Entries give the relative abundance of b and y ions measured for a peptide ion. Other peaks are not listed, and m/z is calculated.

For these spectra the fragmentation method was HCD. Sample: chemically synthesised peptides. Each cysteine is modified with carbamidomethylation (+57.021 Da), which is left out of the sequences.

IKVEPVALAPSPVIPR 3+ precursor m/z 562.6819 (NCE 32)
175.12 13 y1
242.19 25 b2
272.17 83 y2
291.19 579 y5++
333.71 11 b6++
334.71 50 y6++
341.25 11 b3
369.23 74 b7++
383.23 263 y7++
385.26 93 y3
418.75 29 y8++
425.77 55 b8++
461.29 14 b9++
470.30 33 b4
484.32 87 y4
509.82 2 b10++
553.33 11 b11++
567.35 14 b5
581.38 623 y5
608.87 3 y12++
651.40 4 b13++
666.42 55 b6
668.41 203 y6
737.46 413 b7
765.46 999 y7
836.50 106 y8
850.54 194 b8
921.58 137 b9
949.58 16 y9
1020.62 10 y10
1105.66 9 b11
1301.78 2 b13

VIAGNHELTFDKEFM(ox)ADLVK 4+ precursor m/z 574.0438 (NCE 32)
147.11 463 y1
213.16 400 b2
246.18 113 y2
359.27 160 y3
474.29 45 y4
545.33 72 y5
548.79 105 y9++
606.30 54 y10++
613.64 92 y15+++
651.65 55 y16+++
670.66 83 y17+++
692.36 87 y6
694.34 999 y18+++
730.36 64 y12++
732.03 153 y19+++
786.90 91 y13++
839.43 205 y7
851.42 120 y14++
919.95 87 y15++
968.48 225 y8

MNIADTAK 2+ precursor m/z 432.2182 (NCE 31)
147.11 243 y1
218.15 199 y2
246.09 783 b2
309.68 14 y6++
319.20 422 y3
434.22 420 y4
505.26 999 y5
618.35 799 y6
732.39 744 y7

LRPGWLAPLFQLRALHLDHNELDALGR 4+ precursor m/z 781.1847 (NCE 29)
175.12 200 y1
232.14 73 y2
270.19 325 b2
345.22 69 y3
362.22 48 b6++
397.74 99 b7++
416.26 574 y4
446.26 60 b8++
512.76 999 y9++
525.27 306 y14+++
531.29 297 y5
570.28 254 y10++
610.35 83 b5
624.04 85 b16+++
626.82 297 y11++
644.37 485 y6
695.35 81 y12++
700.07 537 b18+++
723.43 89 b6
745.76 474 b19+++
773.42 672 y7
783.77 663 b20+++
794.47 211 b7
800.44 99 y21+++
810.48 48 b14++
826.79 440 b21+++
864.48 179 b22+++
865.46 77 y15++
867.02 171 b15++
887.46 633 y8
902.83 427 b23+++
926.50 102 b24+++
935.55 276 b16++
951.52 222 y25+++
992.09 176 b17++
1024.52 249 y9
1049.61 599 b18++
1059.56 97 y18++
1139.54 88 y10
1164.63 187 y20++

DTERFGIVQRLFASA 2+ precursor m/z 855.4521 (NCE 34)
177.09 89 y2
217.08 44 b2
248.12 25 y3
346.12 15 b3
395.19 10 y4
459.74 17 b8++
502.23 73 b4
508.28 9 y5
523.77 18 b9++
601.82 105 b10++
649.29 20 b5
664.38 27 y6
682.89 275 y12++
706.32 14 b6
731.89 37 b12++
747.41 46 y13++
767.41 42 b13++
792.44 48 y7
797.94 999 y14++
810.93 76 b14++
819.40 82 b7
891.50 77 y8
918.47 79 b8
1004.59 22 y9
1046.53 17 b9
1061.61 98 y10
1208.68 100 y11

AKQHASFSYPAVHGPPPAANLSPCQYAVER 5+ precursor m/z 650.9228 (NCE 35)
110.07 746 Imm-H
175.12 371 y1
200.14 126 b2
233.13 52 b4++
304.16 115 y2
328.20 39 b3
403.23 179 y3
429.22 71 b8++
465.26 112 b4
474.27 257 y4
494.58 219 b14+++
510.75 223 b9++
511.74 716 y8++
526.93 633 b15+++
536.29 124 b5
555.26 62 y9++
559.27 202 b10++
559.28 202 b16+++
594.79 51 b11++
615.31 154 b18+++
623.33 110 b6
637.33 355 y5
644.33 68 b12++
741.37 208 b14++
765.39 309 y6
770.39 89 b7
789.89 162 b15++
838.42 117 b16++
857.43 68 b8
922.47 315 b18++
925.42 250 y7
926.45 140 b26+++
957.98 252 b19++
1015.01 186 b20++
1020.49 121 b9
1022.47 999 y8
1109.50 195 y9
1481.73 49 b14

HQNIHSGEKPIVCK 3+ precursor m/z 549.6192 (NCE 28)
147.11 379 y1
266.12 382 b2
307.14 702 y2
315.66 360 b5++
359.17 259 b6++
406.21 139 y3
452.21 225 b8++
493.25 454 b4
509.27 384 y9++
516.25 919 b9++
577.80 257 y10++
616.35 999 y5
621.32 278 b11++
630.31 271 b5
634.34 108 y11++
670.86 597 b12++
691.37 620 y12++
717.34 136 b6
744.44 118 y6
750.87 504 b13++
755.40 830 y13++
903.41 271 b8
930.51 204 y8
1017.54 374 y9

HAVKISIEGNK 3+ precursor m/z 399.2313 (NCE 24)
147.11 309 y1
209.10 418 b2
218.64 80 b4++
261.16 47 y2
275.18 402 b5++
308.17 282 b3
318.18 248 y3
318.70 141 b6++
324.17 68 y6++
375.24 66 b7++
380.71 41 y7++
436.27 349 b4
439.76 82 b8++
444.76 103 y8++
447.22 674 y4
468.27 53 b9++
494.30 159 y9++
525.29 177 b10++
529.81 416 y10++
549.35 187 b5
560.30 397 y5
636.38 51 b6
647.34 999 y6
760.42 148 y7

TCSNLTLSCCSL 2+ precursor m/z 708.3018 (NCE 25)
132.10 159 y1
219.13 566 y2
262.09 127 b2
379.16 716 y3
539.20 436 y4
576.24 522 b5
626.23 999 y5
677.29 295 b6
739.31 340 y6
790.38 235 b7
840.36 363 y7

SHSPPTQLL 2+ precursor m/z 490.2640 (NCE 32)
132.10 394 y1
225.10 234 b2
245.19 513 y2
253.62 36 b5++
304.15 114 b6++
312.13 158 b3
409.18 212 b4
424.72 45 b8++
506.24 65 b5
607.28 209 b6
735.34 999 b7
848.43 129 b8

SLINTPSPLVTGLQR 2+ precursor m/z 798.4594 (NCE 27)
175.12 221 y1
201.12 451 b2
303.18 69 y2
314.21 126 b3
428.25 61 b4
442.27 69 y8++
473.28 50 y4
529.30 176 b5
534.31 161 y10++
574.33 100 y5
584.84 73 y11++
626.35 60 b6
713.38 151 b7
883.54 151 y8
1067.62 999 y10
1168.67 130 y11
1282.71 154 y12

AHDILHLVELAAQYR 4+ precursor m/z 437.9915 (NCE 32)
169.59 14 y2++
175.12 242 y1
209.10 309 b2
269.14 41 y4++
324.13 105 b3
338.18 477 y2
344.18 637 b6++
400.72 602 b7++
437.21 62 b4
450.26 337 b8++
466.24 611 y3
514.78 999 b9++
537.28 666 y4
550.30 140 b5
571.32 200 b10++
606.84 27 b11++
608.32 149 y5
687.36 226 b6
800.44 92 b7
899.51 41 b8
1028.55 97 b9
1141.64 18 b10

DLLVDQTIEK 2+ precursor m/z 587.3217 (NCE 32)
147.11 102 y1
229.12 999 b2
276.16 105 y2
342.20 361 b3
389.24 105 y3
441.27 24 b4
473.27 34 y8++
490.29 112 y4
618.35 161 y5
684.36 25 b6
733.37 860 y6
832.44 934 y7
945.53 458 y8